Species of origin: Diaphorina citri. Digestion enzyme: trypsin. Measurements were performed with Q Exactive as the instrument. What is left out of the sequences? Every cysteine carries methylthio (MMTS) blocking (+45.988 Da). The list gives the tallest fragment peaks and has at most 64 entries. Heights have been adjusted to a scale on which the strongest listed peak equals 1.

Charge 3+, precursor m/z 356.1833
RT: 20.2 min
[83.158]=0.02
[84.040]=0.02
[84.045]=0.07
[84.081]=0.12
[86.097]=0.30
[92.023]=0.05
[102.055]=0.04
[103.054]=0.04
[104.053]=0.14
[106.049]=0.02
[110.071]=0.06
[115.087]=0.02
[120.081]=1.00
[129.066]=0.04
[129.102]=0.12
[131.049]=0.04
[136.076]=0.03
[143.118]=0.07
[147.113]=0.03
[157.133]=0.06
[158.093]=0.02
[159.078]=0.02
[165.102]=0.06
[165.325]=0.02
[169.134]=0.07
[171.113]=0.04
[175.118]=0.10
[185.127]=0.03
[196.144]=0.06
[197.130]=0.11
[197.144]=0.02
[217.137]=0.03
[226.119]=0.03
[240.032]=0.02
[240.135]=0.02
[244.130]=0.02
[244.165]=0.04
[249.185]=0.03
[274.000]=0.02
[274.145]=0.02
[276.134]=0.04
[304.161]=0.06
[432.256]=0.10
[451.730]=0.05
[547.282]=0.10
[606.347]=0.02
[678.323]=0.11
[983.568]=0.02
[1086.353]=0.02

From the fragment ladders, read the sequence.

The precursor appears at m/z 356.1833 with charge 3+; its neutral mass is 1065.528 Da.

Start at 19.018 (water plus a proton) and follow the y series from the C-terminus:
y1 175.118: +156.100 = R
y2 304.161: +129.043 = E
y3 432.256: +128.095 = K
y4 547.282: +115.026 = D
y5 678.323: +131.041 = M
Subtracting the last y ion from MH+: 388.21 = residues left unassigned

What the steps support is [gap 388.21]MDKER; they leave the rest open.

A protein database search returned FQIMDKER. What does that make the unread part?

Gap 388.21 -> FQI (388.211)
Its calculated mass is 1065.528 Da, and the precursor gives 1065.528.

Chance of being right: 0.99
Labelled peaks: 175.118 is y1+; 304.161 is y2+; 432.256 is y3+; 547.282 is y4+; 274.145 is y4++; 678.323 is y5+; 276.134 is b2+; 158.093 is y1-NH3+; 244.130 is DK internal; 84.045 is immonium E-H2O; 84.081 is immonium K-NH3; 86.097 is immonium L/I; 102.055 is immonium E; 104.053 is immonium M; 120.081 is immonium F